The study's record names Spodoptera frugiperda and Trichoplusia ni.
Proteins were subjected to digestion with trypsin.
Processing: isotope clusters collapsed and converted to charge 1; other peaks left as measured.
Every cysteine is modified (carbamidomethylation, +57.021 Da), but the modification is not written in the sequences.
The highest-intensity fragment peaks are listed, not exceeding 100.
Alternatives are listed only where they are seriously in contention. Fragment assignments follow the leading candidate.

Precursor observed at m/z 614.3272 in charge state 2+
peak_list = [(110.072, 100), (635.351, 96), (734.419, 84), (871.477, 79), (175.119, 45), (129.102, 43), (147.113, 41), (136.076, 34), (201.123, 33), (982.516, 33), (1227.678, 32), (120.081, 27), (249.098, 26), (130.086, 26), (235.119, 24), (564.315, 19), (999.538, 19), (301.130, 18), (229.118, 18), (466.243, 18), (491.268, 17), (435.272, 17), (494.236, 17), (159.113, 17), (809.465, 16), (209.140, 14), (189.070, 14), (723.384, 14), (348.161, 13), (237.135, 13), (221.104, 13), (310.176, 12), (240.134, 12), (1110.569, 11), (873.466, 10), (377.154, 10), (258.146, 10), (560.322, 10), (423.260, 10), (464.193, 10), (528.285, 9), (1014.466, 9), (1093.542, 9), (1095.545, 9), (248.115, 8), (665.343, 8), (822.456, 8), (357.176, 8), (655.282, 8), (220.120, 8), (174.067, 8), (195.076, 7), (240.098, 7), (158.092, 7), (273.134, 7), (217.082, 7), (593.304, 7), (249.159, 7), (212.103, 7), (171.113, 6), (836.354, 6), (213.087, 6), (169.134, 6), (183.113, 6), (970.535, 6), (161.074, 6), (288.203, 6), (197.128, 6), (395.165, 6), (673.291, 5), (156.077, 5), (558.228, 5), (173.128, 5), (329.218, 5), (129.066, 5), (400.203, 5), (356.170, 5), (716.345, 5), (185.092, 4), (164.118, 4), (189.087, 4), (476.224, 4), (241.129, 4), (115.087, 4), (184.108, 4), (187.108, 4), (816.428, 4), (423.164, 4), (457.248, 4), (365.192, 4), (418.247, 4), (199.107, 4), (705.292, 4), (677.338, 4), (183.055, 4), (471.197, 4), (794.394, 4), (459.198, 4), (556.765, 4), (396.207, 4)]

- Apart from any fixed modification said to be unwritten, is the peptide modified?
  No, none.

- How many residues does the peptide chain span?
  The peptide has 10 residues.

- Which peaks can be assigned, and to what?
  110.07	immonium H
120.08	immonium F
158.09	y1-NH3
171.11	internal VA
175.12	y1
201.12	a2
209.14	internal HV-CO
229.12	b2
237.14	internal HV
288.20	y2
357.18	b3
365.19	internal QHV
377.15	internal EQH-H2O
395.17	internal EQH
418.25	y3-NH3
435.27	y3
466.24	a4
476.22	b4-H2O
491.27	y8-H2O++
494.24	b4
564.32	y4
593.30	b5
635.35	y5
734.42	y6
871.48	y7
982.52	y8-NH3
999.54	y8
1110.57	y9-H2O

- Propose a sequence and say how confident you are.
  VEQHVAEFLR
Chance of being right: 99%